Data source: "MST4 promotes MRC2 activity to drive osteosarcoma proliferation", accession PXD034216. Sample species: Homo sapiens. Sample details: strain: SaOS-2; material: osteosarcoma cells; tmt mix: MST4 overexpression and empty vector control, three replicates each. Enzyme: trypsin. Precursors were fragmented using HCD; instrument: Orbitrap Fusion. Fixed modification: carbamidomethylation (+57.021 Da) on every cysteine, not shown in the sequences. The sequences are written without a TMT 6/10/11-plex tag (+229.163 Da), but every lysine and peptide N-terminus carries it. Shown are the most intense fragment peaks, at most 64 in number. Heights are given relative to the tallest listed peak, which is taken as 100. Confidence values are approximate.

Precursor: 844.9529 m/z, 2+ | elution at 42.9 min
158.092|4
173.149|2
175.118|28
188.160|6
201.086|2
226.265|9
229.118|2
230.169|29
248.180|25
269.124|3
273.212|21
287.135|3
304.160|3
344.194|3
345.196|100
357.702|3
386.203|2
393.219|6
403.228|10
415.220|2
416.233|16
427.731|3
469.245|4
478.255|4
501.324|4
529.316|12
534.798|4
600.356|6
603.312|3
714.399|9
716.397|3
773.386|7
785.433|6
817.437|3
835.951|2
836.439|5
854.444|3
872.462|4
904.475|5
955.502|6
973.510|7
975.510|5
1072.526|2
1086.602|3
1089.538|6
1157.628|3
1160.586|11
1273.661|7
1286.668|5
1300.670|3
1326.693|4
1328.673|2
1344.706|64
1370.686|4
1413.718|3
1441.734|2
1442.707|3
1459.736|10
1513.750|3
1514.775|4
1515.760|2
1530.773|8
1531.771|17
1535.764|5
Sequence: N(deam)AIANASTLAEVER - 0.99
Elemental formula: C68[13C]4H122N19[15N]O26
Error: -1.8 ppm
Explained intensity: 71%
Bond coverage: 13 of 13
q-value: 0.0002
Organism: Homo sapiens
Order taken from the database: none
Annotated peaks: y1 +R 175.118, y2 +E 304.160, y3 +V 403.228, y5 +AE 603.312, y6 +L 716.397, y7 +T 817.437, y8 +S 904.475, y9 +A 975.510, y10 +N 1089.538, y11 +A 1160.586, y12 +I 1273.661, y13 +A 1344.706, b1 +N(deam) 345.196, b2 +A 416.233, b3 +I 529.316, b4 +A 600.356, b5 +N 714.399, b6 +A 785.433, b7 +S 872.462, b8 +T 973.510, b9 +L 1086.602, b10 +A 1157.628, b11 +E 1286.668, b13 +VE 1514.775, y1-NH3 158.092, y2-NH3 287.135, y3-NH3 386.203, y10-NH3 1072.526, y13-H2O 1326.693, b7-H2O 854.444, b8-H2O 955.502, a3 501.324, precursor-H2O++ 835.951, precursor-NH3++ 836.439, internal-AE 201.086, internal-EV 229.118, internal-TLAE 415.220, intact tag 230.169